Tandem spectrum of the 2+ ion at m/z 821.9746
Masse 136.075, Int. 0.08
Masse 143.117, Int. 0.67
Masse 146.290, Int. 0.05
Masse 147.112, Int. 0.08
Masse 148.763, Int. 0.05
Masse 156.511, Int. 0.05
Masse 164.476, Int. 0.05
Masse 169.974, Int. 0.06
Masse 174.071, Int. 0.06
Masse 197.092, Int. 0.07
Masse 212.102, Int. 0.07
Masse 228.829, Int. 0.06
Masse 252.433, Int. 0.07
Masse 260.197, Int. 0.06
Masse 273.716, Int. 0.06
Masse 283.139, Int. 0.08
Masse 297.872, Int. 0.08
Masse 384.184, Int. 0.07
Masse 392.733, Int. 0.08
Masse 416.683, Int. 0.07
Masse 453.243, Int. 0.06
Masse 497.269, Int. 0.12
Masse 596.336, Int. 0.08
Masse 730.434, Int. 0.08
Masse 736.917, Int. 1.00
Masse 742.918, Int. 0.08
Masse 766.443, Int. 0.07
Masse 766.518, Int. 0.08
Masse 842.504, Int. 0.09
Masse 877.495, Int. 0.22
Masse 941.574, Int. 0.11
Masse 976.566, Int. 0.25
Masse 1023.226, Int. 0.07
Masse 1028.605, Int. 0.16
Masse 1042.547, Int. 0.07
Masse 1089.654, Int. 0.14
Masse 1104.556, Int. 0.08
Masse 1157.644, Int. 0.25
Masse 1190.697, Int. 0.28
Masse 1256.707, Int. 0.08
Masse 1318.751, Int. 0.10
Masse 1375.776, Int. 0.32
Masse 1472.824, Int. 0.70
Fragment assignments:
  147.112 y1 +K
  260.197 y2 +L
  730.434 y6
  877.495 y7 +F
  976.566 y8 +V
  1089.654 y9 +L
  1190.697 y10 +T
  1318.751 y12 +GA
  1375.776 y13 +G
  1472.824 y14 +P
  736.917 y14 2+
  453.243 b5
  766.443 b8 +TLV
  1042.547 b10 +FE
  143.117 a1
  212.102 internal PGG
  283.139 internal PGGA
  384.184 internal PGGAT
  497.269 internal PGGATL
Top candidate: (+57.02)-IPGGATLVFEVELLK (probable, 90%)
Chemical formula: C77H127N17O22
Theoretical neutral mass: 1641.9342 Da
Error: +0.3 ppm
Share of listed intensity explained: 69%
Bond coverage: 11 of 14
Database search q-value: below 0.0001
Source protein: Peptidyl-prolyl cis-trans isomerase FKBP2 (FKBP2, P26885)
Residues: 121-135
Precursor neutral mass: 1641.935 Da
Stretches of unproven order: G4-A5, V11-L13

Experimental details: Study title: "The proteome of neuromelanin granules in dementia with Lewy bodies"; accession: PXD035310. Taxonomy: Homo sapiens. Digestion protease: trypsin. Instrument: Orbitrap Fusion Lumos, HCD.